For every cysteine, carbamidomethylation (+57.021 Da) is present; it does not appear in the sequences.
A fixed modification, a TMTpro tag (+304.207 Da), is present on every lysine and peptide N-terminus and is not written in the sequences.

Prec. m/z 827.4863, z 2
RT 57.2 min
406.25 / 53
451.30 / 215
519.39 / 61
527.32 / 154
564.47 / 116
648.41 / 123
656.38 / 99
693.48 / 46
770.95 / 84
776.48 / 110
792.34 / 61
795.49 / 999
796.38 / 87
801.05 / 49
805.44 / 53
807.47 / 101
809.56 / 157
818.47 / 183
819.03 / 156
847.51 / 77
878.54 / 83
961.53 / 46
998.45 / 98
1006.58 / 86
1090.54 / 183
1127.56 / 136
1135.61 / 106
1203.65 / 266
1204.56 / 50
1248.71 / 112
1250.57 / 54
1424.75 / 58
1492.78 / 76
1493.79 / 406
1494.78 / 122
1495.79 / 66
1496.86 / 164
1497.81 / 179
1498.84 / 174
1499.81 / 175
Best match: TIEQANEIK
Estimated probability: 0.99
Elemental formula: C60[13C]14H126N14[15N]4O23
Calculated monoisotopic mass: 1652.9594 Da
Share of listed intensity explained: 36%
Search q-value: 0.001
Precursor neutral mass: 1652.958 Da
Termini: one end was not made by the enzyme
Order not fixed by the main ion series: none
Fragment matches: 1203.65 (b8) | 451.30 (y1) | 818.47 (parent-H2O^2) | 1090.54 (b7) | 648.41 (b3) | 564.47 (y2) | 1248.71 (y8) | 776.48 (b4) | 1135.61 (y7) | 807.47 (y4) | 1006.58 (y6) | 878.54 (y5) | 847.51 (b5) | 519.39 (b2) | 406.25 (b1) | 1204.56 (b8 13C) | 961.53 (b6) | 693.48 (y3)

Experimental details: The biological material was derived from Streptomyces formicae. Digestion of the proteins employed trypsin. How were the spectra acquired? On Orbitrap Eclipse, using CID. MS2 resolution: low (0.5 m/z tolerance).